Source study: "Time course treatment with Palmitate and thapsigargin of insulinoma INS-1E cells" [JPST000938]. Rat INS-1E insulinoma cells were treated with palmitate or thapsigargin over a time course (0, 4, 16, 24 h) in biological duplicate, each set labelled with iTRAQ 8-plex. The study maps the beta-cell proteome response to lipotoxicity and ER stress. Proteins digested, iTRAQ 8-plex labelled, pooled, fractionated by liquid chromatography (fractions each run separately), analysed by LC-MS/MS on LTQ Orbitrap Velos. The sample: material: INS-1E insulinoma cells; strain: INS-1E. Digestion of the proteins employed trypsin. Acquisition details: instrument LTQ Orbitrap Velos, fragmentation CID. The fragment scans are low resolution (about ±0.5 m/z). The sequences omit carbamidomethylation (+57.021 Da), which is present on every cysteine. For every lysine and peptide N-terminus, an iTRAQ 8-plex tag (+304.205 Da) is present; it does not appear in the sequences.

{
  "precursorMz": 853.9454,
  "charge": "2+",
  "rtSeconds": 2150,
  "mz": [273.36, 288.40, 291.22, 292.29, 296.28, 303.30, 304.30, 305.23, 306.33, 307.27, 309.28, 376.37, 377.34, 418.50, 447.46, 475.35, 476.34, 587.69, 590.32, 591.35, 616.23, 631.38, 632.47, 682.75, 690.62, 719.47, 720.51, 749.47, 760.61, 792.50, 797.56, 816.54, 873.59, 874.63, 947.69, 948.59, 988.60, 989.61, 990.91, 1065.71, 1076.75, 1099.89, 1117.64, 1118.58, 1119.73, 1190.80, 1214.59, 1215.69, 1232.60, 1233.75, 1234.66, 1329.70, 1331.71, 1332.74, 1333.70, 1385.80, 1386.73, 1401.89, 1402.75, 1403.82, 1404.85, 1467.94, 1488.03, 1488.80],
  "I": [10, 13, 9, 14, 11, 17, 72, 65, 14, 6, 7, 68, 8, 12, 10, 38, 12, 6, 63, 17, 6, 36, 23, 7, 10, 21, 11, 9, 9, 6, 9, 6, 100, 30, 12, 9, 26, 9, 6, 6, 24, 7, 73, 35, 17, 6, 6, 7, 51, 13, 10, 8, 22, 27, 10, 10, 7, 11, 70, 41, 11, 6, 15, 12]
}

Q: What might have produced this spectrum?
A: AVDEDLENQTLR, confident, 99%

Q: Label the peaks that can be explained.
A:
y7 873.59
y9 1117.64
b10-NH3 1402.75
b1 376.37
b3 590.32
y10 1232.60
b10-NH3+i 1403.82
b2 475.35
y5 631.38
y9+i 1118.58
y7+i 874.63
y8 988.60
b7 1076.75
y11 1331.71
b4 719.47
b3+i 591.35
y10+i 1233.75
y2 288.40
b6 947.69
b2+i 476.34
b4+i 720.51
a2 447.46
y6 760.61
y8+i 989.61
b6+i 948.59
b1+i 377.34
y10-NH3 1215.69
y10-H2O 1214.59
b8 1190.80
b5-H2O 816.54